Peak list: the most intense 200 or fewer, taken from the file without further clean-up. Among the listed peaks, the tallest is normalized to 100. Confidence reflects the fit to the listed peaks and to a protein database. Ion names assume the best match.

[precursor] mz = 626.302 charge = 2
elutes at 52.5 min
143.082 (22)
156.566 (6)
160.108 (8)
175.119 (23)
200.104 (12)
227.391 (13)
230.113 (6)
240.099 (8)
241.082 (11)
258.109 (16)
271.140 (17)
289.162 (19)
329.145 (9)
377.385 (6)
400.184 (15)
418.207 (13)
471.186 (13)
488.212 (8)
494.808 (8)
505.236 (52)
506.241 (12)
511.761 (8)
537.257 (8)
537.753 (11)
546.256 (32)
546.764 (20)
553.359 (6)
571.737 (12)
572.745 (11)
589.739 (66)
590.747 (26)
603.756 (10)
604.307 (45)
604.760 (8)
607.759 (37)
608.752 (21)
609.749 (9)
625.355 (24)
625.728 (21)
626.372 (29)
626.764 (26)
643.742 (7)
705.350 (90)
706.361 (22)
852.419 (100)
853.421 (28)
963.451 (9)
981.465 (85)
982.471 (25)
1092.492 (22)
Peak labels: 143.082 = b2, 175.119 = y1, 200.104 = AQ internal, 230.113 = QE-CO internal, 240.099 = QE-H2O internal, 258.109 = QE internal, 271.140 = b3, 289.162 = y2, 329.145 = AQE internal, 400.184 = b4, 418.207 = y3, 488.212 = y4-NH3, 505.236 = y4, 506.241 = y4 iso1, 546.256 = y9-H2O^2, 604.307 = y5, 705.350 = y6, 852.419 = y7, 853.421 = y7 iso1, 963.451 = b9, 981.465 = y8, 982.471 = y8 iso1, 1092.492 = y9-NH3
Proposed peptide: AAQEFTVSENR
Certainty: 0.99
Modified residues: none | Molecular formula: C52H82N16O20 | Calculated monoisotopic mass: 1250.5891 Da | Share of listed intensity explained: 60% | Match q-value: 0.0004 | Protein: L-threonine dehydratase (ilvA, A0A0H2ZPH6) | Protein positions: 133-143

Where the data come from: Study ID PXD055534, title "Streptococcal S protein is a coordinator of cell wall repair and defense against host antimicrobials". Sample species: Streptococcus pneumoniae D39. The sample: strain: D39; material: cell lysate; medium: C+Y medium; time: exponential phase (OD600 0.2); extract: GFP-Trap pull-down. Cleaved with trypsin. The peptides were measured on Orbitrap Exploris 480.